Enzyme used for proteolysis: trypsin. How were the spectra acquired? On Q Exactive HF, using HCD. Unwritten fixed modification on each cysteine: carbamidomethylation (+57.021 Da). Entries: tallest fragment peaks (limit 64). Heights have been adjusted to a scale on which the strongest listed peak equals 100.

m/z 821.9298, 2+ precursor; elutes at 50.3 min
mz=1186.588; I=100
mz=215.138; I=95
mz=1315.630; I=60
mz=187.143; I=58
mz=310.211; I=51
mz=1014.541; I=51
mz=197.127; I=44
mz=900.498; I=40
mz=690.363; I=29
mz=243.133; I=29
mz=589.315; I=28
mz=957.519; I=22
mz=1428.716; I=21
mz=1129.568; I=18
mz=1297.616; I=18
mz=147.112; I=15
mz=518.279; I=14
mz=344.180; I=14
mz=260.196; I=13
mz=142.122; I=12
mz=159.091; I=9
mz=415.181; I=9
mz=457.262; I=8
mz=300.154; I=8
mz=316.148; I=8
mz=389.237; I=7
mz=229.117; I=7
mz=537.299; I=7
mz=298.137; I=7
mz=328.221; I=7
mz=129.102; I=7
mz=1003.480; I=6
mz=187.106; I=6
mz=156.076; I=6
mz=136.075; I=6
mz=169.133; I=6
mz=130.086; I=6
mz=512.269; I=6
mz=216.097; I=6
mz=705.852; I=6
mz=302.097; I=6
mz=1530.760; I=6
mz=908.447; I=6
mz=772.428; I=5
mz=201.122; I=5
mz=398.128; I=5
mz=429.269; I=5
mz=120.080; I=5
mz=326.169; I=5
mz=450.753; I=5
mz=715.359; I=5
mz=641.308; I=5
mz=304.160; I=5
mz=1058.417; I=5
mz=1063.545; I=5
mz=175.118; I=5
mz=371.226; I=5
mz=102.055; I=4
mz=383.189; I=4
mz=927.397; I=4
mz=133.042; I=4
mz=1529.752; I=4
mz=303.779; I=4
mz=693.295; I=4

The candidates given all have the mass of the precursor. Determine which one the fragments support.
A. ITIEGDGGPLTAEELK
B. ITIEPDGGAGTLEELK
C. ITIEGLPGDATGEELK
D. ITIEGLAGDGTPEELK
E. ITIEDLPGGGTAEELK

Choice A (ITIEGDGGPLTAEELK). A count of matched b and y ions gives 18 for A, 11 for B, 12 for C, 12 for D and 13 for E.

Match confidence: 99%
Identified fragments:
m/z 147.11: y1
m/z 260.20: y2
m/z 389.24: y3
m/z 518.28: y4
m/z 589.32: y5
m/z 690.36: y6
m/z 900.50: y8
m/z 450.75: y8^2
m/z 957.52: y9
m/z 1014.54: y10
m/z 1129.57: y11
m/z 1186.59: y12
m/z 1315.63: y13
m/z 1428.72: y14
m/z 1529.75: y15
m/z 215.14: b2
m/z 328.22: b3
m/z 457.26: b4
m/z 129.10: y1-H2O
m/z 130.09: y1-NH3
m/z 371.23: y3-H2O
m/z 1297.62: y13-H2O
m/z 705.85: y14-H2O^2
m/z 197.13: b2-H2O
m/z 310.21: b3-H2O
m/z 187.14: a2
m/z 429.27: a4
m/z 243.13: internal IE
m/z 300.15: internal IEG
m/z 302.10: internal EGD
m/z 326.17: internal TIE-H2O
m/z 344.18: internal TIE
m/z 415.18: internal IEGD
m/z 512.27: internal PLTAE
m/z 641.31: internal PLTAEE
m/z 102.06: Imm-E
m/z 1530.76: y15+i